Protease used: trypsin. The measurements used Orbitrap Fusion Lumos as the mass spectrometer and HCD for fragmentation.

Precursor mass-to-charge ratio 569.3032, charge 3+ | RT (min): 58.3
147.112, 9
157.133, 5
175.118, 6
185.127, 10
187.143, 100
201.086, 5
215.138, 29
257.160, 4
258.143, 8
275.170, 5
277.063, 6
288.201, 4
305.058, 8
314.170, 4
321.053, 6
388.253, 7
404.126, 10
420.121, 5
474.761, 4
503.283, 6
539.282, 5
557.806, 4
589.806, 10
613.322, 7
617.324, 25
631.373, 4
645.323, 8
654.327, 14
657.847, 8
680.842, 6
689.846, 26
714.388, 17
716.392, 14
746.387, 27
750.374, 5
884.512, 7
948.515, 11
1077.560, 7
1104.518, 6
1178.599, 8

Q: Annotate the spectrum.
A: a2 187.143, b2 215.138, y13^2+ 746.387, y12^2+ 689.846, y13-64^2+ 714.388, y11^2+ 654.327, y8 948.515, internal-LA 185.127, y10^2+ 589.806, y1 147.112, y11-18^2+ 645.323, y12-64^2+ 657.847, y10 1178.599, y2-17 258.143, y3 388.253, y8-64 884.512, y9 1077.560, y4 503.283, y12-18^2+ 680.842, internal-LA-28 157.133, y9^2+ 539.282, y2 275.170, internal-AE 201.086, internal-LAE 314.170, y2-18 257.160, y5 631.373, y10-64^2+ 557.806, y8^2+ 474.761

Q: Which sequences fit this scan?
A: TILAETEGM(+15.99)LKDLQK
Posterior probability: 99%